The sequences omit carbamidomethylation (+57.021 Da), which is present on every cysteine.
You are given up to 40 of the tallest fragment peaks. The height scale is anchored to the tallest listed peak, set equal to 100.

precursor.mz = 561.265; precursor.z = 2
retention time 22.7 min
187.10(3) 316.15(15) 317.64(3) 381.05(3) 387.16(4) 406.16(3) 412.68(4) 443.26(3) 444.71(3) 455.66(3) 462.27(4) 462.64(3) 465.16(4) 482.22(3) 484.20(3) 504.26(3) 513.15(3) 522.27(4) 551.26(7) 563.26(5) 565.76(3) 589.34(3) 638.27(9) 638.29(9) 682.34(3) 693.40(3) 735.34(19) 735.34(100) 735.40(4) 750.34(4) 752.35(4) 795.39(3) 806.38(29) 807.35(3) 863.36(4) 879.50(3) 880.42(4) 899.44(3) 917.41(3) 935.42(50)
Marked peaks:
551.26 → y4
638.29 → y5 +S
735.34 → y6 +P
806.38 → y7 +A
935.42 → y8 +E
316.15 → b3 +SVE
387.16 → y3-NH3
917.41 → y8-H2O
Candidates, best first:
1. SVEAPSFNDR: very high, 99%
Modified residues: none; Chemical formula: C47H72N14O18; Calculated monoisotopic mass: 1120.5149 Da; Intensity explained: 63%; Bonds covered: 5 of 9; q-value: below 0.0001; Organism: Caulobacter vibrioides; Precursor neutral mass: 1120.515 Da

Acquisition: organism=Caulobacter vibrioides NA1000. Sample conditions: strain: NA1000; medium: PYE. The peptides come from proteins digested with trypsin. The mass spectrometer used for acquisition was timsTOF Pro.